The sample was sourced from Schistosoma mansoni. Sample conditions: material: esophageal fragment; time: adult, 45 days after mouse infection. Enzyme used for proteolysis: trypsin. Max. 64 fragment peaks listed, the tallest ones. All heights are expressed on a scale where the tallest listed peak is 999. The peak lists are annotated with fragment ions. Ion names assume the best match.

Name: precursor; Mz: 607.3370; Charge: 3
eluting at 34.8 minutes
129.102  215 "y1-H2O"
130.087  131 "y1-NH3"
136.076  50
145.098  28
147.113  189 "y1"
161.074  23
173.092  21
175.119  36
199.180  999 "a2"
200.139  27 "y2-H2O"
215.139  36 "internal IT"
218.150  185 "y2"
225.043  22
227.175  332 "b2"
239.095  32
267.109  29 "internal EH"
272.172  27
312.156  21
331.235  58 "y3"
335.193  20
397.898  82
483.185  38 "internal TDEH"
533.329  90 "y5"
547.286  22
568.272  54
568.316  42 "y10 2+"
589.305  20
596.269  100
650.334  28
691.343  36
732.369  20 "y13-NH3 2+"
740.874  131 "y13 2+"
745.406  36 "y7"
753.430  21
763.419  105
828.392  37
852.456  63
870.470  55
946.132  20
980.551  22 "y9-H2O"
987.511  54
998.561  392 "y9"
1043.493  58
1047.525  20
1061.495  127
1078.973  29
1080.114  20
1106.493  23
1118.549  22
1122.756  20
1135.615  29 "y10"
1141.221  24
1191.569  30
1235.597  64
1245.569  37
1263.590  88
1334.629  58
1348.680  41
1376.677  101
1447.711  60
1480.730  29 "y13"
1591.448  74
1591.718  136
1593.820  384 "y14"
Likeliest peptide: IIITDEHPRPDTTLAK [0.99]
Molecular formula: C80H134N22O26; Theoretical neutral mass: 1818.9840 Da; Intensity explained: 63%; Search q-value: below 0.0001; From protein: Acetyl-CoA acetyltransferase, cytosolic (A0A5K4F2Y1); Residues: 241-256; Species: Schistosoma mansoni; Observed mass: 1818.989 Da